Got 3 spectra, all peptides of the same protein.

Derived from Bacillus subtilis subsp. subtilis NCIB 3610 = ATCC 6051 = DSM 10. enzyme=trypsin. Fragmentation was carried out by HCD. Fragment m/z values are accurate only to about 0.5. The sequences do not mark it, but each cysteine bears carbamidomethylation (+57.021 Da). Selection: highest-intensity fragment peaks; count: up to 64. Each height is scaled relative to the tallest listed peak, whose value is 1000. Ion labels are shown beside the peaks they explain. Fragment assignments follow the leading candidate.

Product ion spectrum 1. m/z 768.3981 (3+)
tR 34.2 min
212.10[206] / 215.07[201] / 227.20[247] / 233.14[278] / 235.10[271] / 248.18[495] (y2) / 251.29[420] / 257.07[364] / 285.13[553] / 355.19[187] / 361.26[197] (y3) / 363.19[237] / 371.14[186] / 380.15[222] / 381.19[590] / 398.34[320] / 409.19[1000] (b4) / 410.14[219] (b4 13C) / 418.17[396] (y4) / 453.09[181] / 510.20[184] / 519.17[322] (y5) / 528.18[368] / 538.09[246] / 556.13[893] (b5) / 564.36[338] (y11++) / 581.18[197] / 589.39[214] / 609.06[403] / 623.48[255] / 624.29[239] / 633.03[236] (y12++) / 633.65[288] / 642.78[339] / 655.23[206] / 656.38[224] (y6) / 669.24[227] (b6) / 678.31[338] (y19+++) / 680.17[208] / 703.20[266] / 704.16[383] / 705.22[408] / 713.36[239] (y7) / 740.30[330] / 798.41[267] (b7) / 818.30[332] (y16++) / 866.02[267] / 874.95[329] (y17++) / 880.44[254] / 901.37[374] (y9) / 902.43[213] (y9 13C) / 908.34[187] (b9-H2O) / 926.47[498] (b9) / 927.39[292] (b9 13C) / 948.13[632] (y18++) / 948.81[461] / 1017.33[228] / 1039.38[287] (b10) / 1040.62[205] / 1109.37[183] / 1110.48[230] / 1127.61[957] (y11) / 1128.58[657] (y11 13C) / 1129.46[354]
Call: ASIHFIEAGIHPETSGHTGLTK
Probability correct: 99%

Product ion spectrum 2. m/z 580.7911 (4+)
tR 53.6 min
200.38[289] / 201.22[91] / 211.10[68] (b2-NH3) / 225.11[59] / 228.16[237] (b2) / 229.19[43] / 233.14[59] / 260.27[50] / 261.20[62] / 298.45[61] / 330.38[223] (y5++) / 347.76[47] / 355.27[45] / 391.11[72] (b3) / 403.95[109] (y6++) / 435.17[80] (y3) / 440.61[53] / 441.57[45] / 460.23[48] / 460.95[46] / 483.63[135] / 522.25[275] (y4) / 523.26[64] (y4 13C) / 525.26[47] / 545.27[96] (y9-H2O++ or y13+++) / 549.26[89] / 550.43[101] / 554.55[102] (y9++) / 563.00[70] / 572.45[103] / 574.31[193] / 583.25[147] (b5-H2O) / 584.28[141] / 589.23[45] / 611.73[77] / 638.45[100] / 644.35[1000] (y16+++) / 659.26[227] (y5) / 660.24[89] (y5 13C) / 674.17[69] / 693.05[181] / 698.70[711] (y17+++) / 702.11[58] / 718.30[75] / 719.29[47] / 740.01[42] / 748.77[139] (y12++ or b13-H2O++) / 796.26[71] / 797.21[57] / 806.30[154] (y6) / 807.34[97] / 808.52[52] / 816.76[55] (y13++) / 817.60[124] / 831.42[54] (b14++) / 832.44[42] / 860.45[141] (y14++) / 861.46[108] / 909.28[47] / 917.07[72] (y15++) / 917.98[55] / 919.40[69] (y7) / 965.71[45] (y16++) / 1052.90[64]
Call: NIYPLSHMQEGMLFHSFLR
Probability correct: 99%

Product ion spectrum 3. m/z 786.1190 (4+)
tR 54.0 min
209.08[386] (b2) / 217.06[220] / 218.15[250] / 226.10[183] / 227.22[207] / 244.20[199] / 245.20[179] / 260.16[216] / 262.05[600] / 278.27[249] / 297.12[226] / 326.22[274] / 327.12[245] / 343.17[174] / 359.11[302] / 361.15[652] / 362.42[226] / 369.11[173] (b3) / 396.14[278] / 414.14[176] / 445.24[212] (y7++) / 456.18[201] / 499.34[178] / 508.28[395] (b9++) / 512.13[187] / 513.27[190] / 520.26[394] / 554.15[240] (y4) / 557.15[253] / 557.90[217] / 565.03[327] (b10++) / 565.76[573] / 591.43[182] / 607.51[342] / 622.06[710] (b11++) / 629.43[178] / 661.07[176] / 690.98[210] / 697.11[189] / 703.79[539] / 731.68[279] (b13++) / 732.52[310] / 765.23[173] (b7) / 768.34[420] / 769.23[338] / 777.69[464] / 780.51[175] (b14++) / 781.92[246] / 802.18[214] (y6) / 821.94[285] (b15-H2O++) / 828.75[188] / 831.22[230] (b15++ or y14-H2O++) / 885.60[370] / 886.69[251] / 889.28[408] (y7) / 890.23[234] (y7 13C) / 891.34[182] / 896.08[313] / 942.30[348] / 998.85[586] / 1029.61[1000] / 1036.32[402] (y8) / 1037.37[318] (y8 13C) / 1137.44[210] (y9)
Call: HACPDLALHNIYGPTENTTFSTFFEMK
Probability correct: 98%

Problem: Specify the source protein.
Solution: Plipastatin synthase subunit E (ppsE, O31827).

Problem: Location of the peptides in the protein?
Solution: NIYPLSHMQEGMLFHSFLR (16-34), HACPDLALHNIYGPTENTTFSTFFEMK (751-777), ASIHFIEAGIHPETSGHTGLTK (1208-1229).

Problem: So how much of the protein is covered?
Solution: Of 1279 residues, they cover 68 (5%).